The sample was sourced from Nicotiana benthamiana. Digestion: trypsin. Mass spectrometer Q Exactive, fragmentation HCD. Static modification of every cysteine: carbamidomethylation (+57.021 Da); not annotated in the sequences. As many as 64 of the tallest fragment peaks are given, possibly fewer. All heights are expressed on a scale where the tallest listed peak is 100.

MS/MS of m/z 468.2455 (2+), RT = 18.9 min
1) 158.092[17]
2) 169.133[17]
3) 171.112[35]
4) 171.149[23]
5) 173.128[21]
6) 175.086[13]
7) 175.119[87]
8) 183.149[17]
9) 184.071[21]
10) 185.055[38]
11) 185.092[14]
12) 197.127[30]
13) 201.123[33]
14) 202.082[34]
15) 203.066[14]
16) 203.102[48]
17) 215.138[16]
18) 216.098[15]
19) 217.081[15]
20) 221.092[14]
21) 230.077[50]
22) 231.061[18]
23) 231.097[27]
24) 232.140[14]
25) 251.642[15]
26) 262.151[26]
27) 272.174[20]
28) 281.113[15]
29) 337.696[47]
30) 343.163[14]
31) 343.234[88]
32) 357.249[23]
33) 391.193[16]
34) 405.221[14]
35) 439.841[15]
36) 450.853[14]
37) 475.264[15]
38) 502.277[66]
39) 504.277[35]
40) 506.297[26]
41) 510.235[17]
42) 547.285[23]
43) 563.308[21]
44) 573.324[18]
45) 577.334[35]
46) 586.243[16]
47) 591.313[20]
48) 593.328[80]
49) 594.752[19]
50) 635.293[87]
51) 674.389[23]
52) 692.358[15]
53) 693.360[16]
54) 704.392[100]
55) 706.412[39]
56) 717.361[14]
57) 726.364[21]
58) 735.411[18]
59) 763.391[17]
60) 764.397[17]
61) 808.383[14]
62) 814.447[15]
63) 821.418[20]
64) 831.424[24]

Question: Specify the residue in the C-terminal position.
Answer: Lysine, K.

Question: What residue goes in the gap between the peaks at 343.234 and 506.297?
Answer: The separation is 163.063, consistent with tyrosine (Y) at residue mass 163.063.

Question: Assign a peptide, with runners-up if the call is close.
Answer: {"NDISYPVK": "probable"}

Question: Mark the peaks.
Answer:
- y(3), 343.234
- y(4), 506.297
- y(5), 593.328
- y(6), 706.412
- b(2), 230.077
- b(3), 343.163
- a(2), 202.082

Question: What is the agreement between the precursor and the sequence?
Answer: The expected m/z is 468.2453, making the error +0.5 ppm.

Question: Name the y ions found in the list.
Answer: y3, y4, y5 and y6.